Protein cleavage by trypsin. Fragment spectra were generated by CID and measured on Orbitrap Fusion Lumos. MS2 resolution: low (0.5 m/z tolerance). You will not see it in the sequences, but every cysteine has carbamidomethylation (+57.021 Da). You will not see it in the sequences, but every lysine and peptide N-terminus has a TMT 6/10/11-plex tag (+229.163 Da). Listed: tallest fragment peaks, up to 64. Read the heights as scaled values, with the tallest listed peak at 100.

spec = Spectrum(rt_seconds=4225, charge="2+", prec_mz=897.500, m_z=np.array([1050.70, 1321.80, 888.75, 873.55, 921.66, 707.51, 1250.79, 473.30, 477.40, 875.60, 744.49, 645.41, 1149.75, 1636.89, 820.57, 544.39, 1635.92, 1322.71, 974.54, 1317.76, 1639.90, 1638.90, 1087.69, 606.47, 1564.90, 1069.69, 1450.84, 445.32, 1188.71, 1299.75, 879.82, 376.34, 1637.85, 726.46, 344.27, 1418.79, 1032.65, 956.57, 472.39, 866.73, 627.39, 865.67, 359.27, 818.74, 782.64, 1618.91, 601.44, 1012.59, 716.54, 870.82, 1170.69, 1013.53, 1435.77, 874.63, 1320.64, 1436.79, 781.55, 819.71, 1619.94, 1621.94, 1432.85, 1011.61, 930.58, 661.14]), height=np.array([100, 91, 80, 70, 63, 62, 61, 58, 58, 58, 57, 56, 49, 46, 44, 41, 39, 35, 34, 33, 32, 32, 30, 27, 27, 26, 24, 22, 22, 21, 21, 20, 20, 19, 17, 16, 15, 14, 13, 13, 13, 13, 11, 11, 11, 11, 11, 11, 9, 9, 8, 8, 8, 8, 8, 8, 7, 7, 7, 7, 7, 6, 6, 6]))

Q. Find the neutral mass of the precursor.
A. From (m/z − 1.00728) × 2 we get 1792.985 Da.

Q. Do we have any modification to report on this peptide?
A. Modifications to report: none.

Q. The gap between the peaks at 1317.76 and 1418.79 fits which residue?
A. The separation is 101.03, consistent with threonine (T) at residue mass 101.05.

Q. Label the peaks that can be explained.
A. 376.34 = y1; 477.40 = y2; 606.47 = y3; 707.51 = y4; 820.57 = y5; 921.66 = y6; 1050.70 = y7; 1149.75 = y8; 1250.79 = y9; 1321.80 = y10; 1450.84 = y11; 344.27 = b1; 473.30 = b2; 544.39 = b3; 645.41 = b4; 744.49 = b5; 873.55 = b6; 974.54 = b7; 1087.69 = b8; 1188.71 = b9; 1317.76 = b10; 1418.79 = b11; 359.27 = y1-NH3; 1032.65 = y7-H2O; 1432.85 = y11-H2O; 627.39 = b4-H2O; 726.46 = b5-H2O; 956.57 = b7-H2O; 1069.69 = b8-H2O; 1170.69 = b9-H2O; 1299.75 = b10-H2O; 445.32 = a2; 716.54 = a5; 888.75 = prec-H2O(2+); 874.63 = b6 M+1; 1322.71 = y10 M+1

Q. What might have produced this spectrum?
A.
* NEATVETLTETK (confidence 99%)

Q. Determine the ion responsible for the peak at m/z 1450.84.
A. That peak, m/z 1450.84, is y11: the last 11 residues (EATVETLTETK), charge 1+.

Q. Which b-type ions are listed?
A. b1, b2, b3, b4, b5, b6, b7, b8, b9, b10 and b11.

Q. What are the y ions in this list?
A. y1, y2, y3, y4, y5, y6, y7, y8, y9, y10 and y11.

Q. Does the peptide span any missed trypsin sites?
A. It has none.